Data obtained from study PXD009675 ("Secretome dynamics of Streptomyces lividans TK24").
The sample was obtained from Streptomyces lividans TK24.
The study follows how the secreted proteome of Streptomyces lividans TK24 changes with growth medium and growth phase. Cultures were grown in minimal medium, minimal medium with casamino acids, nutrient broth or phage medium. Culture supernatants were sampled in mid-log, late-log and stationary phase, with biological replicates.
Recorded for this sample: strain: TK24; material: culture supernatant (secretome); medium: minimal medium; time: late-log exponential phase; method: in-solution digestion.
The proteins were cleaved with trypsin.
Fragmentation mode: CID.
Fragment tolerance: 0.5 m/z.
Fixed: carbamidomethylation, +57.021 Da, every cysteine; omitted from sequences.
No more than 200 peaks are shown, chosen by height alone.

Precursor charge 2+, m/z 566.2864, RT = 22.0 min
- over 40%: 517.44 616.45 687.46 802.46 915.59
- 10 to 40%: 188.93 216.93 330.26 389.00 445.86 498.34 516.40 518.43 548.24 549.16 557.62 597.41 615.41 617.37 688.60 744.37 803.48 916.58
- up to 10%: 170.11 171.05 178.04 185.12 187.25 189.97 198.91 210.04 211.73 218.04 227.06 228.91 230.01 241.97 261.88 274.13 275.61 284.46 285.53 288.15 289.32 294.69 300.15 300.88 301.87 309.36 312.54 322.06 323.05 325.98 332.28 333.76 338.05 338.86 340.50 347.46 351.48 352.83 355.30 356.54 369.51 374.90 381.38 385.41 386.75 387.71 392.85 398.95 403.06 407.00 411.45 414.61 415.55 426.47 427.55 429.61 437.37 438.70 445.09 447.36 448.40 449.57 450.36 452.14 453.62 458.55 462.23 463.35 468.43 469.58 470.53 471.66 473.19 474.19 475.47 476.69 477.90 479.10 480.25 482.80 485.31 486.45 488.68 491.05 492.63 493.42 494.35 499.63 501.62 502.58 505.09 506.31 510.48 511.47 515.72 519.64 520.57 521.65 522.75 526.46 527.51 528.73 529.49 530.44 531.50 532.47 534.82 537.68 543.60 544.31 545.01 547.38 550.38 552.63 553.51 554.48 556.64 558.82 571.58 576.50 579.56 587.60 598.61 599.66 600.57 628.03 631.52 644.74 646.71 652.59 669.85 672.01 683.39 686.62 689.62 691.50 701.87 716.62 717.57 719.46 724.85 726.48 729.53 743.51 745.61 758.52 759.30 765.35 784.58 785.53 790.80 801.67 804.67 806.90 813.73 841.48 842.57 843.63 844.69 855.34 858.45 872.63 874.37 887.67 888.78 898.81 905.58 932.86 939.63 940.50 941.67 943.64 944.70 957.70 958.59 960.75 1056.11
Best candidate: SELDAVENVR (prob. 99%)
Modified residues: none
Bonds covered: 8 of 9
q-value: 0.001
Order not shown by the fragments: S1-E2
Ion assignments: 517.44 y4, 616.45 y5, 687.46 y6, 802.46 y7, 915.59 y8, 330.26 b3, 516.40 b5, 615.41 b6, 744.37 b7, 858.45 b8, 957.70 b9, 784.58 y7-H2O, 498.34 b5-H2O, 597.41 b6-H2O, 841.48 b8-NH3, 940.50 b9-NH3, 557.62 precursor-H2O++, 518.43 y4 M+1, 598.61 b6-H2O M+1, 617.37 y5 M+1, 688.60 y6 M+1, 803.48 y7 M+1, 842.57 b8-NH3 M+1, 916.58 y8 M+1, 941.67 b9-NH3 M+1, 958.59 b9 M+1